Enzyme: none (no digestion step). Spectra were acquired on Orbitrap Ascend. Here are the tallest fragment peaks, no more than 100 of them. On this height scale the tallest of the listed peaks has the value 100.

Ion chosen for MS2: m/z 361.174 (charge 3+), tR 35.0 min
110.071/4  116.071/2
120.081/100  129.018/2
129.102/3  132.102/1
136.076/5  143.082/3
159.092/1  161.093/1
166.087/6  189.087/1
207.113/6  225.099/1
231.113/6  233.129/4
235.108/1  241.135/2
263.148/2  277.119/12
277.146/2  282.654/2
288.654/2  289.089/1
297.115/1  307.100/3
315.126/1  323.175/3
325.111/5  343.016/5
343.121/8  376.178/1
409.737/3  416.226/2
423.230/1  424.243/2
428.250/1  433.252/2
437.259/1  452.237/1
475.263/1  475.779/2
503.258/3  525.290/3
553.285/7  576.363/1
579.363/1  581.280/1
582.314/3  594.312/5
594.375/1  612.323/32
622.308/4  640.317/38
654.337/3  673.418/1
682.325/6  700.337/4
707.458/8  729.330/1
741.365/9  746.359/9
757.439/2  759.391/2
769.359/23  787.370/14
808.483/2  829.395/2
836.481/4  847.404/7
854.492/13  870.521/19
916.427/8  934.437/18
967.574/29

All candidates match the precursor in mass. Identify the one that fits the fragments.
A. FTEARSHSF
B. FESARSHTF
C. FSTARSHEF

Select C (FSTARSHEF). Match counts for b and y ions: 4 for A, 4 for B and 6 for C.

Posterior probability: 0.99
Ions assigned: 110.071 [immonium H] | 120.081 [immonium F] | 161.093 [int. ST-CO] | 166.087 [y1] | 189.087 [int. ST] | 207.113 [a2] | 225.099 [int. SH] | 235.108 [b2] | 277.119 [y2-H2O] | 416.226 [int. STAR] | 452.237 [int. ARSH] | 729.330 [y6-NH3] | 746.359 [y6] | 829.395 [y7-H2O] | 847.404 [y7] | 916.427 [b8] | 934.437 [y8]